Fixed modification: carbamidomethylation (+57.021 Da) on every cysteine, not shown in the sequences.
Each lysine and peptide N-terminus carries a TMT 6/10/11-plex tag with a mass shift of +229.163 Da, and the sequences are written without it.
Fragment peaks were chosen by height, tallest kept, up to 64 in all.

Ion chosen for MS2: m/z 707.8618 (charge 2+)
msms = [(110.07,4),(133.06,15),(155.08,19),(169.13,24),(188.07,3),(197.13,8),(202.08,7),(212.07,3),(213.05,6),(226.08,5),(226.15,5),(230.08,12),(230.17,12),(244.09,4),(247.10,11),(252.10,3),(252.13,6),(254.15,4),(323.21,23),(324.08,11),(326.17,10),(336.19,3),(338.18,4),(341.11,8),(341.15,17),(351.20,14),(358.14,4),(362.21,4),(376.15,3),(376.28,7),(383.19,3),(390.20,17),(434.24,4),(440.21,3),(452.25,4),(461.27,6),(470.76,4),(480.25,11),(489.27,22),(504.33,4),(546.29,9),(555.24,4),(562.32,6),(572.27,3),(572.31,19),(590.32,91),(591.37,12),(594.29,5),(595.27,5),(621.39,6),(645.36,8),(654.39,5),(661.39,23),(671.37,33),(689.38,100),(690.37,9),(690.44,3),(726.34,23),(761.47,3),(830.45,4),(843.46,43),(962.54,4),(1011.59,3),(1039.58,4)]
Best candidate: CVTVPGPVENN - 99%
Theoretical neutral mass: 1413.7125 Da
Precursor error: -2.4 ppm
Intensity explained: 75%
Bonds covered: 8 of 10
Neutral mass: 1413.709 Da
Cleavage: one end was not made by the enzyme
Residues whose order the peaks leave open: P5-G6, P7-V8
Assigned peaks:
b4 689.38
b3 590.32
b6 843.46
b4-H2O 671.37
internal-VP-CO 169.13
a4 661.39
y7 726.34
b2 489.27
b3-H2O 572.31
internal-PG 155.08
b1 390.20
y1 133.06
internal-VPGP 351.20
y2-NH3 230.08
whole tag 230.17
y2 247.10
internal-PGPVE 480.25
internal-PVE 326.17
internal-VP 197.13
a2 461.27
a3 562.32
internal-PGP 252.13
internal-EN-H2O 226.08
internal-PGPVEN 594.29
y3-H2O 358.14
y5-NH3 555.24
b8 1039.58
internal-EN 244.09
a1 362.21
internal-VPG 254.15
internal-GPVE 383.19
y3 376.15
internal-PVEN 440.21
a8 1011.59
y5 572.27

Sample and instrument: Sample organism: Chryseobacterium sp. P567. The proteins underwent trypsin digestion. MS instrument: Orbitrap Exploris 480 | fragmentation: HCD.